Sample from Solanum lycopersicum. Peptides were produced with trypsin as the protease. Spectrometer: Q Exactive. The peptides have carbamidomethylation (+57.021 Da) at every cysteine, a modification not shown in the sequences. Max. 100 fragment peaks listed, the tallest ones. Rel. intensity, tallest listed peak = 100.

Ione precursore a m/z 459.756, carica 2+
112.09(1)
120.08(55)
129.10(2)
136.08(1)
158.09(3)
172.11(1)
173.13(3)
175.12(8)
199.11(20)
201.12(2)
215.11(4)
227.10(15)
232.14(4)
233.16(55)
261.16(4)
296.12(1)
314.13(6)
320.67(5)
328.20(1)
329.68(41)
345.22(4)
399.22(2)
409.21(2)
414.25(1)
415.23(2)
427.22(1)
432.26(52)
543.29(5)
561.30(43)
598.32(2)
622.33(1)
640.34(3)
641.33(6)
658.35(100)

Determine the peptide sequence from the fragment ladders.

The precursor ion at m/z 459.756 carries charge 2+, so its neutral mass is 917.497 Da.

y ladder as read from the C-terminus, with water plus a proton (19.018) as the base:
y1 175.12: +156.10 = R
y2 232.14: +57.02 = G
y3 345.22: +113.08 = L/I
y4 432.26: +87.04 = S
y5 561.30: +129.04 = E
y6 658.35: +97.05 = P
The whole peptide (MH+) lies 260.15 above the last y ion, matching a gap that may be F + L/I (this step gives no order)

Sequence with mass gaps: [260.15]PESLGR. Leu and Ile weigh the same, so both are written L.

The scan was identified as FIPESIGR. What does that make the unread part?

The gap of 260.15 is FI, calculated 260.152.
Calculated mass 917.497 Da; observed 917.497 Da.

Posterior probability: 99%
Labelled peaks: {"175.12": "y1", "232.14": "y2", "345.22": "y3", "432.26": "y4", "561.30": "y5", "658.35": "y6", "329.68": "y6^2+", "261.16": "b2", "158.09": "y1-NH3", "215.11": "y2-NH3", "328.20": "y3-NH3", "414.25": "y4-H2O", "415.23": "y4-NH3", "543.29": "y5-H2O", "640.34": "y6-H2O", "641.33": "y6-NH3", "320.67": "y6-H2O^2+", "233.16": "a2", "173.13": "int(SI-CO)", "199.11": "int(PE-CO)", "201.12": "int(SI)", "227.10": "int(PE)", "296.12": "int(PES-H2O)", "314.13": "int(PES)", "427.22": "int(IPES)", "112.09": "immonium R-NH3", "120.08": "immonium F"}